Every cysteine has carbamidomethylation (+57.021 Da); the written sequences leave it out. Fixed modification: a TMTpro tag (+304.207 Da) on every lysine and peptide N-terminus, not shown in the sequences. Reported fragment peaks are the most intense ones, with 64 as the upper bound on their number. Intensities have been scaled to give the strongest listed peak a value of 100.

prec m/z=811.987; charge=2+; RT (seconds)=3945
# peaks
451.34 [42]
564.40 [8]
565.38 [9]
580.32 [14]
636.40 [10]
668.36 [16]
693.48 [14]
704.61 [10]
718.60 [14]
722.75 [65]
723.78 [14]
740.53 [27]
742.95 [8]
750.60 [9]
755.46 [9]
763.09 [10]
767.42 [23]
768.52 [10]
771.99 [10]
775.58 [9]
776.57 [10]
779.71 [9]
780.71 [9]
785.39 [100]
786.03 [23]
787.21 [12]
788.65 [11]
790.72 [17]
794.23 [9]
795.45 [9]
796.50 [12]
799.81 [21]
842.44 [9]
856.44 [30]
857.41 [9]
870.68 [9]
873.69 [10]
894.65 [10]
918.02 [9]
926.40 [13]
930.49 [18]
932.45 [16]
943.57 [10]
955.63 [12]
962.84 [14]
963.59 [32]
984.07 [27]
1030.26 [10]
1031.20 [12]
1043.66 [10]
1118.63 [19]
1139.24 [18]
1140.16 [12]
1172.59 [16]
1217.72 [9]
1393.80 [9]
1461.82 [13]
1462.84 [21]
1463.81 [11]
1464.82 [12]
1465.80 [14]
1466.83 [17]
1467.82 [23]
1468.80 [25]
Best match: TVYVYLEK [almost certain]
Molecular formula: C65[13C]14H125N11[15N]4O20 | Monoisotopic mass: 1621.9576 Da | Intensity explained: 23% | Backbone bonds with an ion: 7 of 7 | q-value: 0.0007 | From protein: Cohesin subunit SA-2 (STAG2, Q8N3U4) | Taxon: Homo sapiens | Neutral mass: 1621.959 Da
Assigned peaks: 451.34 -> y1, 580.32 -> y2, 693.48 -> y3, 856.44 -> y4, 955.63 -> y5, 1118.63 -> y6, 1217.72 -> y7, 668.36 -> b3, 767.42 -> b4, 930.49 -> b5, 1043.66 -> b6, 1172.59 -> b7, 768.52 -> b4 M+1, 857.41 -> y4 M+1

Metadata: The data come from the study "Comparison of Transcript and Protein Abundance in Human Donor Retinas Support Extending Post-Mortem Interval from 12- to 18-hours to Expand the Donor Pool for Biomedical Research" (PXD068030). Organism of origin: Homo sapiens. Proteins were subjected to digestion with trypsin. Peptides were fragmented with CID and the spectra were recorded on Orbitrap Eclipse. Fragments were measured at unit resolution, so match them within 0.5 m/z.